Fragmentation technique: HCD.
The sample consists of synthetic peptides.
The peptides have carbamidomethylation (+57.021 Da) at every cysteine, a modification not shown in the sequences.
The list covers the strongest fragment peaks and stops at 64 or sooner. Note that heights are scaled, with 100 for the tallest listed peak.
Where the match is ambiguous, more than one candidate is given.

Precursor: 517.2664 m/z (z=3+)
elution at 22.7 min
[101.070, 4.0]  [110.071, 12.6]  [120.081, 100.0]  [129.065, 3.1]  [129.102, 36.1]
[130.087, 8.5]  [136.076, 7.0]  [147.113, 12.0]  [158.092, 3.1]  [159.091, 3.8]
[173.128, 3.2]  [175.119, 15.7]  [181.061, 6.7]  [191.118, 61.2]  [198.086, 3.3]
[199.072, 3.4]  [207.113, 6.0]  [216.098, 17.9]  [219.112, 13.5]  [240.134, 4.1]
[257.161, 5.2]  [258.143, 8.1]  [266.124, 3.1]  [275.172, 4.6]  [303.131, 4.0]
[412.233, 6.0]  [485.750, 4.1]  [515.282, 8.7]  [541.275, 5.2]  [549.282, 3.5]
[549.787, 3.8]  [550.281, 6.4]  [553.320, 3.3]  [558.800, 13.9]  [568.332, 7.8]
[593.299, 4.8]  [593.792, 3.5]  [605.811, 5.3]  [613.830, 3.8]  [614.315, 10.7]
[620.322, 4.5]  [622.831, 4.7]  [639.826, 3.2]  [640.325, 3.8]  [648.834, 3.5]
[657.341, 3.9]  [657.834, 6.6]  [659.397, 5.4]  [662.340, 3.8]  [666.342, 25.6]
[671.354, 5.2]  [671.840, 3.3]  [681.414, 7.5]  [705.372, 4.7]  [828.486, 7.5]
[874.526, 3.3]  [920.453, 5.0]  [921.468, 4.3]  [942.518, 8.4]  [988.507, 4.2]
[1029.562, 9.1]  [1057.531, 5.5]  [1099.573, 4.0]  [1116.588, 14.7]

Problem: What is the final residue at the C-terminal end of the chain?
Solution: Lysine, written K.

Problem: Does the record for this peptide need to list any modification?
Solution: No.

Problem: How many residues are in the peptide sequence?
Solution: The peptide has 13 residues.

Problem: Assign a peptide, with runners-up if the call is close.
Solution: AFSQSSNFLRHQK 0.99

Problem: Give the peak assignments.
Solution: 101.070 (Q immonium), 110.071 (H immonium), 120.081 (F immonium), 129.102 (y1-H2O), 130.087 (y1-NH3), 147.113 (y1), 191.118 (a2), 198.086 (SQ-H2O internal), 216.098 (SQ internal), 219.112 (b2), 257.161 (y2-H2O), 258.143 (y2-NH3), 266.124 (HQ internal), 275.172 (y2), 303.131 (SQS internal), 412.233 (y3), 515.282 (y8++), 549.787 (y9-H2O++), 550.281 (y9-NH3++), 558.800 (y9++), 568.332 (y4), 613.830 (y10-H2O++), 614.315 (y10-NH3++), 622.831 (y10++), 657.341 (y11-H2O++), 657.834 (y11-NH3++), 666.342 (y11++), 681.414 (y5), 828.486 (y6), 942.518 (y7), 1029.562 (y8), 1099.573 (y9-NH3), 1116.588 (y9)

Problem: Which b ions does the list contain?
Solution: b2.

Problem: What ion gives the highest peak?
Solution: The ion at m/z 120.081 is F immonium, corresponding to the immonium ion of phenylalanine.